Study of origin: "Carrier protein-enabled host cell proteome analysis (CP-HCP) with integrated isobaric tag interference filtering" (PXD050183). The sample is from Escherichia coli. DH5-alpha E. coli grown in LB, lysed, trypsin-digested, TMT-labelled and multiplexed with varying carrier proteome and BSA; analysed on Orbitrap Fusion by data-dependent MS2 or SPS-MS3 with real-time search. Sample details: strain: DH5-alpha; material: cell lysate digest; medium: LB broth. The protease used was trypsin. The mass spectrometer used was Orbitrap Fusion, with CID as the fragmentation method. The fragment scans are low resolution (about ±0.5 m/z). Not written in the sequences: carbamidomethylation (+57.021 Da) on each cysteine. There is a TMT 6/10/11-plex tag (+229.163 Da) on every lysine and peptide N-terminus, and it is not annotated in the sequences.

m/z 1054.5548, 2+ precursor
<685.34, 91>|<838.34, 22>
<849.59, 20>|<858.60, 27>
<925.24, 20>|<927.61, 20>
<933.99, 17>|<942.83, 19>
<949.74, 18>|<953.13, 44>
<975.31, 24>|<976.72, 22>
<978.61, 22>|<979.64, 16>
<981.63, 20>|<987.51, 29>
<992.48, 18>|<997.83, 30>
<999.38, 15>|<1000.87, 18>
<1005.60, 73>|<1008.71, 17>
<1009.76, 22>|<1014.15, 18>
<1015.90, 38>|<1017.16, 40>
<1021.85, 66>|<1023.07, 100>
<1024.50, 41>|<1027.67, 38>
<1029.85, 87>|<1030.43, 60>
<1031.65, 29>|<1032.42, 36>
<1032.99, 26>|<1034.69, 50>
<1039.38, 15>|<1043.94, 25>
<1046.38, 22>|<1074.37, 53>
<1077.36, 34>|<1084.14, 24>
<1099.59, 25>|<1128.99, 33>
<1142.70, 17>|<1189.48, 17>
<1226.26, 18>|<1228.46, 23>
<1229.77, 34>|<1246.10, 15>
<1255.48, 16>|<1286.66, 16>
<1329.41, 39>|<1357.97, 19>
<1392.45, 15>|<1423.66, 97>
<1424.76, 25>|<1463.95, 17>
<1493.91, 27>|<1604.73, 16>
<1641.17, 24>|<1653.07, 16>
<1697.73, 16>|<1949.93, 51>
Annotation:
ion	m/z
y5	858.60
y6 +E	987.51
y7 +S	1074.37
y8 +D	1189.48
y10 +AY	1423.66
b4	685.34
b7 +AYD	1034.69
y10 M+1	1424.76
What it could be:
1. LINDAYDSEYFATK	probable, 90%
Precursor mass error: +3.4 ppm; Share of listed intensity explained: 19%; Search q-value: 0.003; Protein: Glycerol kinase (glpK, P0A6F4); Protein's organism: Escherichia coli